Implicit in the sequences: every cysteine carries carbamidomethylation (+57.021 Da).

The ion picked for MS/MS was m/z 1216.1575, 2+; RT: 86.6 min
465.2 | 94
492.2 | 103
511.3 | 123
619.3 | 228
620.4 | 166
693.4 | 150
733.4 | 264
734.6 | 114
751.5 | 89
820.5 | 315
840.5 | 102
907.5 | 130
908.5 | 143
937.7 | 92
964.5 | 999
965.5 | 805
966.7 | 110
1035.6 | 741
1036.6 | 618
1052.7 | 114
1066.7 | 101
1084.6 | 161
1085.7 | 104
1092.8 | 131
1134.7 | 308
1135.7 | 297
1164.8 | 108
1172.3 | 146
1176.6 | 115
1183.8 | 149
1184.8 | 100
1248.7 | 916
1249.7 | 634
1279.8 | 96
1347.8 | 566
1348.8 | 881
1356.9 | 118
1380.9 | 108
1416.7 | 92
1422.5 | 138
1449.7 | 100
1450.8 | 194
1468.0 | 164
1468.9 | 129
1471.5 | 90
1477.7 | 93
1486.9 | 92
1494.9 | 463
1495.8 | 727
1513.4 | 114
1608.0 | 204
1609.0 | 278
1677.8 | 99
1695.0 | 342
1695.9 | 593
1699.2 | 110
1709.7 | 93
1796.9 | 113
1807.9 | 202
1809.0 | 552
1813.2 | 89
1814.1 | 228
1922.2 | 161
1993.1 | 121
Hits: no reliable match
Observed mass: 2430.300 Da

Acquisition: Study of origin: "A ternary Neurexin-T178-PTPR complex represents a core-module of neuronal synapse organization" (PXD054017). The study covers Mus musculus and Rattus norvegicus. The sample: material: brain membrane fraction; treatment: affinity purification with anti-NRX1-3; method: Orbitrap Elite, CID top10. The proteins underwent trypsin digestion. How were the ions fragmented? By CID. Expect fragment mass errors of up to 0.5 m/z.